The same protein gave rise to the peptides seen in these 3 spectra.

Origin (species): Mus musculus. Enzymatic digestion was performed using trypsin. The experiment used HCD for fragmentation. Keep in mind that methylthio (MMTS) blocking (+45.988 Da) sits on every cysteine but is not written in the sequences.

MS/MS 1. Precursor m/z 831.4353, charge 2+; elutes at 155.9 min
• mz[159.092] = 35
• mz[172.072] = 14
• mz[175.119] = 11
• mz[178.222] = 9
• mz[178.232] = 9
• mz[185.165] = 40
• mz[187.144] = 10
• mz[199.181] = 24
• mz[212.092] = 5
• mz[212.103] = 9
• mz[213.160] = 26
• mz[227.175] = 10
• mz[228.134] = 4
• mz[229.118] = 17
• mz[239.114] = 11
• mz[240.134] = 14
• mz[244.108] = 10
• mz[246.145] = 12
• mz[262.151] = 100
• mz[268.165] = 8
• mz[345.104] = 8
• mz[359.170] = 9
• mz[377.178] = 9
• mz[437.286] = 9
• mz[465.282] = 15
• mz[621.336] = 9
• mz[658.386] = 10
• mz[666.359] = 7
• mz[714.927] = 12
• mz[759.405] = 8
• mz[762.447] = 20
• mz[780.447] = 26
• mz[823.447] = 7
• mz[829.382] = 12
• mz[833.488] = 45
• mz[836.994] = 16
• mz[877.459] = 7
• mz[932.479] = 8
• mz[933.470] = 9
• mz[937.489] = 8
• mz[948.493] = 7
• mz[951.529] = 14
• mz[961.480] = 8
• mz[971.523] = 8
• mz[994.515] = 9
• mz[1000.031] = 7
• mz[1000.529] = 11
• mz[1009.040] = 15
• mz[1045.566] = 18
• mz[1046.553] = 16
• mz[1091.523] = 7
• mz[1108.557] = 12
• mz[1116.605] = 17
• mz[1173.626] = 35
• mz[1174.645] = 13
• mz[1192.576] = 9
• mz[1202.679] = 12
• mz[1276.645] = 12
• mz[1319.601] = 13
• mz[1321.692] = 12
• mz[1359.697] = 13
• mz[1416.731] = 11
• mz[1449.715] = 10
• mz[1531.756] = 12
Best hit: LVEGILHAPDAGWGNL
How sure: almost certain
What each peak is:
- 159.092: imm W
- 185.165: a2
- 213.160: b2
- 228.134: y2-H2O
- 229.118: y2-NH3
- 246.145: y2
- 762.447: b7
- 829.382: y8
- 833.488: b8
- 1045.566: b10
- 1116.605: b11
- 1173.626: b12
- 1359.697: b13
- 1416.731: b14
- 1449.715: y14
- 1531.756: y15-NH3

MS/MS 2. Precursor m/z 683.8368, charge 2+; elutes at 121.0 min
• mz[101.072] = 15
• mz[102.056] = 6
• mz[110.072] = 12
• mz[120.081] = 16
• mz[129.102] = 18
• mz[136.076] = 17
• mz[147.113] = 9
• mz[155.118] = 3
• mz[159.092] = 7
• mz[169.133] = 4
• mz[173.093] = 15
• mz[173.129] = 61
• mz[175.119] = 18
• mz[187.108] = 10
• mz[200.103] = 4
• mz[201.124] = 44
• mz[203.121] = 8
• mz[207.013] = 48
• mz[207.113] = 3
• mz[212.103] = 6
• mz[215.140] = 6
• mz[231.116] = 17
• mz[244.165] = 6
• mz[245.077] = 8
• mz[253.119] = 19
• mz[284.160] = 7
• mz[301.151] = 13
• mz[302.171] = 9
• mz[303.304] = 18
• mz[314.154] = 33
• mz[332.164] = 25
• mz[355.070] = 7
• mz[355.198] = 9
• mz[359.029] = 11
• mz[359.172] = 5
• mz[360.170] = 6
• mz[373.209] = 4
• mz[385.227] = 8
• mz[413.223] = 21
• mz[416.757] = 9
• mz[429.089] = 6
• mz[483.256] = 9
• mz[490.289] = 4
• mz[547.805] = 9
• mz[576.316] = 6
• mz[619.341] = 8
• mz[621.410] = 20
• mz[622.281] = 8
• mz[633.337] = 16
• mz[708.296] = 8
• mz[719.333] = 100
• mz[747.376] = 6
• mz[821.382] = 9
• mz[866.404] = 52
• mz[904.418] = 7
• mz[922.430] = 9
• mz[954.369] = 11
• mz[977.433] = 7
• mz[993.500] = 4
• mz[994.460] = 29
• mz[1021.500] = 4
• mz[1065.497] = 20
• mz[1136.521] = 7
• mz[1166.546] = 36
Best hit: TVTAQFPGACGLR
How sure: almost certain
What each peak is:
- 101.072: imm Q
- 120.081: imm F
- 173.093: internal TA
- 173.129: a2
- 175.119: y1
- 200.103: internal AQ
- 201.124: b2
- 284.160: b3-H2O
- 301.151: internal TAQ
- 302.171: b3
- 355.198: b4-H2O
- 360.170: y7++
- 373.209: b4
- 483.256: b5-H2O
- 622.281: y6
- 719.333: y7
- 866.404: y8
- 977.433: y9-NH3
- 994.460: y9
- 1065.497: y10
- 1166.546: y11

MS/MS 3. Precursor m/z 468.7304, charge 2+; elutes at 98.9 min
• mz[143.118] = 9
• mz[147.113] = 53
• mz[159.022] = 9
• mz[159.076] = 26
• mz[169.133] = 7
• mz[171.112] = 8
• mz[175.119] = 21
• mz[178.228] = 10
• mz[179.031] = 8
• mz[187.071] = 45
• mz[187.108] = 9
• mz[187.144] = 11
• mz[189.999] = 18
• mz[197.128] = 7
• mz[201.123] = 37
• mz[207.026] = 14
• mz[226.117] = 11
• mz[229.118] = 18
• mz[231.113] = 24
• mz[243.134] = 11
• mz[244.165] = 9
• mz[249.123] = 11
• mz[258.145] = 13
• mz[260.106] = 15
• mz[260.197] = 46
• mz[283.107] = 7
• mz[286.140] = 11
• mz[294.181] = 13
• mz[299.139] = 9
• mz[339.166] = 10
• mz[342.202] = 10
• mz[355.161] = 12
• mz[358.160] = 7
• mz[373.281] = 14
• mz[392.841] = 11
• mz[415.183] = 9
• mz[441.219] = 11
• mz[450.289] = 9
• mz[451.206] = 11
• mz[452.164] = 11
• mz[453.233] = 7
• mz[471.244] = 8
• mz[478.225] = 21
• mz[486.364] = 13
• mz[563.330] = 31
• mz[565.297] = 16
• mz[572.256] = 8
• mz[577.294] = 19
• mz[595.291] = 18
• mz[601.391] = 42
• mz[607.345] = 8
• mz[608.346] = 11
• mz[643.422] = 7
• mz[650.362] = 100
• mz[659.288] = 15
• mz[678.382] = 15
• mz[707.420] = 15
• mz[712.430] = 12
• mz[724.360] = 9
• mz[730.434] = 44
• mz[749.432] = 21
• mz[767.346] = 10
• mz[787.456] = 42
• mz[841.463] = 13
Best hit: CGEDLIIK
How sure: almost certain
What each peak is:
- 147.113: y1
- 179.031: a2
- 207.026: b2
- 260.197: y2
- 342.202: internal DLI
- 358.160: internal EDL
- 373.281: y3
- 415.183: internal GEDL
- 471.244: internal EDLI
- 486.364: y4
- 601.391: y5
- 712.430: y6-H2O
- 730.434: y6
- 787.456: y7

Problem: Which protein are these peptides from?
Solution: TAR DNA-binding protein 43 (Tardbp, Q921F2).

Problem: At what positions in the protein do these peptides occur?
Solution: TVTAQFPGACGLR (30-42), LVEGILHAPDAGWGNL (56-71), CGEDLIIK (244-251).

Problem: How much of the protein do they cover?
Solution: 37/414 residues (9%).